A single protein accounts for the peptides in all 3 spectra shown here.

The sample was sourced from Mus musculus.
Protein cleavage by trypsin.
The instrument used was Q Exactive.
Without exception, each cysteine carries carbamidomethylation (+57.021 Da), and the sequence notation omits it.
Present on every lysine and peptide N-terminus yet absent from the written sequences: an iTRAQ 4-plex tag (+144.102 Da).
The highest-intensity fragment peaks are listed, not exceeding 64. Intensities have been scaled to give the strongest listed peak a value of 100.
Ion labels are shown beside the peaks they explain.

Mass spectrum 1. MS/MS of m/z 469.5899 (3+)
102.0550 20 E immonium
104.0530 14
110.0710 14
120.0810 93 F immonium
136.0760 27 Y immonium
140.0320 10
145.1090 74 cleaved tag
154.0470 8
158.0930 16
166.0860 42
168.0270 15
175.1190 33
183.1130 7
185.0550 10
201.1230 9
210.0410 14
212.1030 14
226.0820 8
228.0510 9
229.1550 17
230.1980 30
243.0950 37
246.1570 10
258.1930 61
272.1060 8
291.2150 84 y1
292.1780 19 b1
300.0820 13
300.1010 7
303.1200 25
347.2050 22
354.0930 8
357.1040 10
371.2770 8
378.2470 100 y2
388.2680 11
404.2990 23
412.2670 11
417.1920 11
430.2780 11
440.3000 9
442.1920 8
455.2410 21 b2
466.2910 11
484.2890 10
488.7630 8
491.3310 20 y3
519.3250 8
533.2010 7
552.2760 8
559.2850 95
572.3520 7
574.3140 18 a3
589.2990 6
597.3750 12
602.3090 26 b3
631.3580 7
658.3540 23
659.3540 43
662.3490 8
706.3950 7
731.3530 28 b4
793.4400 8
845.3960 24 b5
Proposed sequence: FYFENALSK
P(correct): 99%

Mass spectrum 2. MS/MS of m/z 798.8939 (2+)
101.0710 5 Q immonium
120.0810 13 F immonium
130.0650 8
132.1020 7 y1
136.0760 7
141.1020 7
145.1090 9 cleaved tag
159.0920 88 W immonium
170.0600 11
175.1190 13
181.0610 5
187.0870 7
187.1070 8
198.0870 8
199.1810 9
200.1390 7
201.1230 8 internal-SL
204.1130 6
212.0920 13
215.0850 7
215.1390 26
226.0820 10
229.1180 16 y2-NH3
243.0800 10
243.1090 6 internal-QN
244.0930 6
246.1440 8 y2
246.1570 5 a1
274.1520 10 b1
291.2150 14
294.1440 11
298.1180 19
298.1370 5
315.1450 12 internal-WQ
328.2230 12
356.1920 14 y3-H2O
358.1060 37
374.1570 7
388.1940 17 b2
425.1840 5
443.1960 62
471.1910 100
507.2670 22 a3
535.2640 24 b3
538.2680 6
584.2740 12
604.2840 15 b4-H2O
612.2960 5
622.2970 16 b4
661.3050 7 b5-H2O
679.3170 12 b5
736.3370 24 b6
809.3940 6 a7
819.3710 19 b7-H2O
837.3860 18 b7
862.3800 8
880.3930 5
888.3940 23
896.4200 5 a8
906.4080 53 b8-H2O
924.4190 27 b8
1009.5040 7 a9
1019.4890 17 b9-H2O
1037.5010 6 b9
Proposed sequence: ENFSGGTSLWQNI
P(correct): 99%

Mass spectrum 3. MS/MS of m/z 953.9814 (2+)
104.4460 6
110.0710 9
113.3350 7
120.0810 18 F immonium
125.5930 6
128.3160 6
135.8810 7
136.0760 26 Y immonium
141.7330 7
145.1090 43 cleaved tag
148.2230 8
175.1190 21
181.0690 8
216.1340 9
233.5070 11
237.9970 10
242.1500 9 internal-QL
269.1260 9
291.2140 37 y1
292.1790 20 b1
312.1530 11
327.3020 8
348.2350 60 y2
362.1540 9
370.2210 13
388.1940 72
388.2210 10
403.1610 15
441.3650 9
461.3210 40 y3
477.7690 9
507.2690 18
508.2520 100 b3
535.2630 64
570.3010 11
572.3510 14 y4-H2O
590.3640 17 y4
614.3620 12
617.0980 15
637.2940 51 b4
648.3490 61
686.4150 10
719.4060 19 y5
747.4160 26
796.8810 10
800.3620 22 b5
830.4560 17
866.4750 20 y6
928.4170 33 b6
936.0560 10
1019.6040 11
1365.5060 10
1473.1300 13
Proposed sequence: FTDEYQLFEELGK
P(correct): 90%

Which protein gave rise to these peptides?
Calcium/calmodulin-dependent protein kinase type II subunit delta (Camk2d, Q6PHZ2).

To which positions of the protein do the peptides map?
FTDEYQLFEELGK (10-22), FYFENALSK (397-405), ENFSGGTSLWQNI (487-499).

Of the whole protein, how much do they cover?
Coverage = 35/499 residues = 7%.